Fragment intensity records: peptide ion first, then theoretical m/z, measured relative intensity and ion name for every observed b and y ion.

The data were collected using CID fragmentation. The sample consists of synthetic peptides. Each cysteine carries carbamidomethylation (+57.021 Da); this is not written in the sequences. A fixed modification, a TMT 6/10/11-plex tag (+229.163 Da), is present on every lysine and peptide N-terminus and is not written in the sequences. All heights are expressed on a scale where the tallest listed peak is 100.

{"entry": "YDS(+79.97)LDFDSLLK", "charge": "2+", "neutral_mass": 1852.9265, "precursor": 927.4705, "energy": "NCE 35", "mzs": [376.2757,393.2336,489.3598,508.2605,533.8027,602.4438,673.8439,675.2589,689.4759,731.3574,788.3429,804.5028,903.3699,951.5712,1050.4382,1066.5981,1165.4652,1179.6823,1252.4972,1346.6807,1365.5813,1461.7075,1478.6654], "intensities": [33.0,11.0,18.0,48.0,3.0,8.0,4.0,3.0,100.0,2.0,1.0,15.0,37.0,73.0,7.0,23.0,48.0,36.0,2.0,19.0,2.0,3.0,15.0], "annotation": ["y1","b1","y2","b2","y7++","y3","y9++","b3","y4","y10++","b4","y5","b5","y6","b6","y7","b7","y8","b8","y9","b9","y10","b10"]}

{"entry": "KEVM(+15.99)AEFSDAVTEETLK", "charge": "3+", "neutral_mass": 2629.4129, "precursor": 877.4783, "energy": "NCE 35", "mzs": [358.7390,376.2757,408.2732,481.7909,489.3598,517.3094,581.8307,587.4281,590.4075,655.3649,698.8810,716.4707,719.4501,756.3944,791.9130,799.4116,815.5391,834.9301,841.4472,848.4927,891.9711,949.5403,956.4923,957.9821,962.5745,1021.0136,1022.5033,1033.6116,1048.6088,1071.5375,1119.6459,1128.0795,1162.6542,1234.6729,1309.7227,1321.7048,1468.7733,1511.7816,1582.8187,1597.8158,1681.8871], "intensities": [4.0,27.0,2.0,3.0,19.0,4.0,11.0,2.0,28.0,16.0,7.0,3.0,33.0,41.0,100.0,1.0,3.0,1.0,51.0,29.0,17.0,79.0,29.0,10.0,2.0,38.0,13.0,2.0,22.0,24.0,35.0,16.0,3.0,6.0,2.0,6.0,4.0,1.0,1.0,1.0,2.0], "annotation": ["b2++","y1","b3++","b4++","y2","b5++","b6++","b1","y3","b7++","b8++","b2","y4","b9++","b10++","y12++","b3","y13++","b11++","y5","b12++","y6","b13++","y15++","b4","b14++","y16++","b5","y7","b15++","y8","b16++","b6","y9","b7","y10","y11","b9","b10","y12","b11"]}

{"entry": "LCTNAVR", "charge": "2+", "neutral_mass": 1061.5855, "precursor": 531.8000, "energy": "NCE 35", "mzs": [175.1190,230.1373,274.1874,280.6612,343.2543,345.2245,360.6765,459.2674,503.2849,560.3151,604.3326,718.3755,720.3458,789.4127,888.4811], "intensities": [42.0,38.0,5.0,1.0,22.0,13.0,4.0,7.0,29.0,12.0,10.0,44.0,58.0,96.0,100.0], "annotation": ["y1","y4++","y2","y5++","b1","y3","y6++","y4","b2","y5","b3","b4","y6","b5","b6"]}

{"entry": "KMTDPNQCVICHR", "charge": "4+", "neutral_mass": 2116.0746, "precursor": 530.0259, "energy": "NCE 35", "mzs": [175.1190,228.7919,236.6079,293.1499,294.2177,312.1779,342.6841,410.2618,422.6995,433.5291,467.7752,472.2085,486.7288,510.8918,516.3016,543.7502,573.3231,585.2926,587.4281,592.2766,637.3524,648.3282,649.7900,684.3610,700.3139,717.3677,718.4686,766.9019,823.4440,844.3917,903.4593,934.5432,972.4502], "intensities": [4.0,1.0,2.0,4.0,1.0,4.0,3.0,2.0,8.0,1.0,100.0,26.0,12.0,1.0,10.0,1.0,46.0,42.0,7.0,51.0,33.0,6.0,1.0,23.0,2.0,19.0,3.0,14.0,3.0,12.0,2.0,2.0,1.0], "annotation": ["y1","y5+++","y3++","y4++","b1++","y2","y5++","b3++","y6++","y10+++","b4++","y3","y7++","y12+++","b5++","y8++","b6++","y4","b1","y9++","b7++","b12+++","y10++","y5","y11++","b8++","b2","b9++","b10++","y6","b11++","b4","y7"]}

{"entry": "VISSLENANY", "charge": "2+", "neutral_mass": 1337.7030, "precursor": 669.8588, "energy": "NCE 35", "mzs": [296.1241,329.2386,367.1612,442.3227,481.2041,529.3547,610.2467,616.3867,723.3308,729.4708,810.3629,858.5134,897.3948,972.5563,1010.4789,1043.5934,1157.6364], "intensities": [43.9,9.8,7.3,39.0,17.1,19.5,17.1,14.6,4.9,63.4,2.4,75.6,9.8,24.4,2.4,100.0,4.9], "annotation": ["y2","b1","y3","b2","y4","b3","y5","b4","y6","b5","y7","b6","y8","b7","y9","b8","b9"]}

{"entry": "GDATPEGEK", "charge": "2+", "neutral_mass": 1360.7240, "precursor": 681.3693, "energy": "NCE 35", "mzs": [287.1917,346.1948,376.2757,402.2186,445.2451,473.2557,480.7636,505.3183,538.2771,562.3398,574.3034,671.3562,691.3824,788.4351,800.3987,857.4202,889.4828,960.5200,986.4628,1075.5469], "intensities": [8.0,2.0,39.0,83.0,6.0,31.0,3.0,8.0,5.0,63.0,75.0,2.0,8.0,100.0,32.0,9.0,21.0,56.0,20.0,4.0], "annotation": ["b1","y4++","y1","b2","y6++","b3","y7++","y2","y8++","y3","b4","b5","y4","y5","b6","b7","y6","y7","b8","y8"]}

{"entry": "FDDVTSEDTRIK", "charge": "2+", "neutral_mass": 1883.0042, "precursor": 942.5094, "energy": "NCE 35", "mzs": [376.2757,377.2386,489.3598,492.2656,495.7927,607.2925,639.3668,645.4609,696.8802,698.3331,706.3609,746.5086,754.3937,754.8751,807.4086,861.5355,894.4406,990.5781,1023.4832,1077.6101,1138.5101,1178.6578,1239.5579,1277.7262,1392.7532,1395.6589,1507.7802,1508.7430], "intensities": [9.0,2.0,4.0,18.0,1.0,39.0,8.0,2.0,16.0,8.0,7.0,100.0,1.0,1.0,3.0,7.0,3.0,3.0,6.0,3.0,74.0,7.0,1.0,31.0,13.0,1.0,4.0,4.0], "annotation": ["y1","b1","y2","b2","y6++","b3","y9++","y3","y10++","b10++","b4","y4","y11++","b11++","b5","y5","b6","y6","b7","y7","b8","y8","b9","y9","y10","b10","y11","b11"]}